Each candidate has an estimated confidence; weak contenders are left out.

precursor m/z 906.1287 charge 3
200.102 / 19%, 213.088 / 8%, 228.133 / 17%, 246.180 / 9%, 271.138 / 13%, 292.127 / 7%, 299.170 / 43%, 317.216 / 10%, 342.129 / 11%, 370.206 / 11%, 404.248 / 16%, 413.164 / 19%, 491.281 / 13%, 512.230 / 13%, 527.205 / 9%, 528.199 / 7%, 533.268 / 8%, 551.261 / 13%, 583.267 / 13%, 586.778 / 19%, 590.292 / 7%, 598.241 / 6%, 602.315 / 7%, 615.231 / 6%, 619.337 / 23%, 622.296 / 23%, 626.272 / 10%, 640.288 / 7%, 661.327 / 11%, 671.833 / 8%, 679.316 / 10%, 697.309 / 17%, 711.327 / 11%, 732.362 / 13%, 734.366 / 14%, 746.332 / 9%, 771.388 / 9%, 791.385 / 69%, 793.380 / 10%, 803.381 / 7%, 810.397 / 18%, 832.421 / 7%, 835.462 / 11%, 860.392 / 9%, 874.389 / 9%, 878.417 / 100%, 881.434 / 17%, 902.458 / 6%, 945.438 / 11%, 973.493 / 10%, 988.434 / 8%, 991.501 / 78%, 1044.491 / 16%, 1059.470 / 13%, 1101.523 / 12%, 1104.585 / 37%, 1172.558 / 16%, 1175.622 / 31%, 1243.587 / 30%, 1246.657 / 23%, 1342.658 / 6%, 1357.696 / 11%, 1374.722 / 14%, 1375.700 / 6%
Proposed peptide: AINPDEAVAYGAAVQAAILSGDQSSAVK
Estimated probability: 0.99
Next best: none close
Explained intensity: 73%; From protein: Heat shock 70 kDa protein (PF3D7_0831700, K7NTP5); Location: 393-420; Protein's organism: Plasmodium falciparum
Annotation: [(246.18, "y2"), (317.22, "y3"), (404.25, "y4"), (491.28, "y5"), (619.34, "y6"), (734.37, "y7"), (791.39, "y8"), (878.42, "y9"), (991.50, "y10"), (1104.59, "y11"), (1175.62, "y12"), (1246.66, "y13"), (1374.72, "y14"), (299.17, "b3"), (640.29, "b6"), (711.33, "b7"), (810.40, "b8"), (881.43, "b9"), (1044.49, "b10"), (1101.52, "b11"), (1172.56, "b12"), (1243.59, "b13"), (1342.66, "b14"), (602.32, "y6-NH3"), (973.49, "y10-H2O"), (1357.70, "y14-NH3"), (200.10, "internal-QA"), (213.09, "internal-PD"), (228.13, "internal-IN"), (271.14, "internal-QAA"), (292.13, "internal-AYG"), (342.13, "internal-PDE"), (370.21, "internal-AAVQ"), (413.16, "internal-PDEA"), (512.23, "internal-PDEAV"), (583.27, "internal-PDEAVA")]

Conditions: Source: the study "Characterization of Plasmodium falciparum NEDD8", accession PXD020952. Derived from Plasmodium falciparum D10. The study characterises the NEDD8 homolog of the malaria parasite Plasmodium falciparum and asks which parasite proteins it is conjugated to. Parasites expressing HA-tagged PfNEDD8 and wild type parasites were lysed and immunoprecipitated with anti-HA antibodies, and the eluates were analysed by LC-MS/MS, with the wild type immunoprecipitate serving as the non-specific control. Experimental condition: strain: D10; material: asexual erythrocytic stage parasites (saponin-isolated); treatment: anti-HA immunoprecipitation; medium: RPMI1640-albumax in human erythrocytes; time: asynchronous culture; extract: anti-HA immunoprecipitate, in-gel trypsin digest. Digestion: trypsin. Spectra were recorded on Q Exactive HF using HCD fragmentation.